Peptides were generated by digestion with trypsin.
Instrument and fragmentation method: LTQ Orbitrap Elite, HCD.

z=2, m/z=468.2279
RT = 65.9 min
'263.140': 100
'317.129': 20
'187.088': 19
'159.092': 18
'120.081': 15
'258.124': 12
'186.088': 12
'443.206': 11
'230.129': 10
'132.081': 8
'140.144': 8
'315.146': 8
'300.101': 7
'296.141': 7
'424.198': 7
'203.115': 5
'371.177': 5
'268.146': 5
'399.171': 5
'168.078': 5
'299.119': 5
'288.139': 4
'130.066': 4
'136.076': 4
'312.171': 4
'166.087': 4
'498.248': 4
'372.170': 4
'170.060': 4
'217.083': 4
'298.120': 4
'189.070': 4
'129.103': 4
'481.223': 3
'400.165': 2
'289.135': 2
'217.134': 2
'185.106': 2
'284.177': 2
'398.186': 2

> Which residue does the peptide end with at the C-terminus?
Phenylalanine, symbol F.

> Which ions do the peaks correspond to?
166.09 is y1 +F, 263.14 is y2 +P, 258.12 is b2 +AW, 443.21 is b4 +QG, 230.13 is a2, 186.09 is int QG, 189.07 is int GM, 288.14 is int GMV, 315.15 is int WQ, 317.13 is int QGM, 120.08 is imm F, 159.09 is imm W

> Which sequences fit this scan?
AWQGMVPF
Reliability: 95%
Alternative assignments: none found

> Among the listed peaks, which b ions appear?
b2 and b4.

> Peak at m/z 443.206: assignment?
m/z 443.206 represents b4, namely the first 4 residues (AWQG), charge 1+.